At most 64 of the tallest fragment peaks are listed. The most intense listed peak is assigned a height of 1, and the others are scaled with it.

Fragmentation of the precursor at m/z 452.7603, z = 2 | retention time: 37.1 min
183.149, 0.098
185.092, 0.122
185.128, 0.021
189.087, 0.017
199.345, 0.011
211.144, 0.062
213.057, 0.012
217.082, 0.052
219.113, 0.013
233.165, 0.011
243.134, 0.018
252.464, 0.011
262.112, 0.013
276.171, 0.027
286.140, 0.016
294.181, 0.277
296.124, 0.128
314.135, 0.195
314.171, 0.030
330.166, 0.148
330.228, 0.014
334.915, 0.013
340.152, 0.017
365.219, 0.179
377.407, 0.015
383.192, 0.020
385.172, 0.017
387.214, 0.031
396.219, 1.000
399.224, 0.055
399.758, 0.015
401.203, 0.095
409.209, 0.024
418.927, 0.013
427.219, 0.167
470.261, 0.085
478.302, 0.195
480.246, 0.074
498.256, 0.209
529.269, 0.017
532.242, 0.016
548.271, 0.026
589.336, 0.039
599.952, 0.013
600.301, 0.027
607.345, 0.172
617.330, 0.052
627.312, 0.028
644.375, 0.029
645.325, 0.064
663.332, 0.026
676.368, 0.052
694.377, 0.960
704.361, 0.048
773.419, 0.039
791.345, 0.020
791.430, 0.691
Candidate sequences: {"IPSELAFK": 0.99}
Chemical formula: C43H69N9O12
Calculated monoisotopic mass: 903.5066 Da
Error: -0.6 ppm
Share of listed intensity explained: 89%
Backbone bonds with an ion: 6 of 7
Protein match: magnesium chelatase (CT1955, H2VFJ5)
Taxon: Chlorobaculum tepidum
Precursor neutral mass: 903.506 Da
Fragment ions: a2+ = 183.15 | int. PS = 185.09 | int. LA = 185.13 | int. SE-CO = 189.09 | b2+ = 211.14 | int. SE = 217.08 | int. AF = 219.11 | int. EL = 243.13 | y2-H2O+ = 276.17 | y2+ = 294.18 | int. PSE-H2O = 296.12 | int. PSE = 314.14 | int. ELA = 314.17 | int. SEL = 330.17 | y3+ = 365.22 | y7-H2O++ = 387.21 | y7++ = 396.22 | a4+ = 399.22 | int. SELA = 401.20 | b4-H2O+ = 409.21 | b4+ = 427.22 | y4+ = 478.30 | int. PSELA = 498.26 | y5-H2O+ = 589.34 | y5+ = 607.35 | int. PSELAF = 645.33 | y6-H2O+ = 676.37 | y6+ = 694.38 | y7-H2O+ = 773.42 | y7+ = 791.43

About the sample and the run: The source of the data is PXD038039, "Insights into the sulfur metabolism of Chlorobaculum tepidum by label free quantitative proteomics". Sample species: Chlorobaculum tepidum TLS. The protease here was trypsin. Fragmentation used: HCD.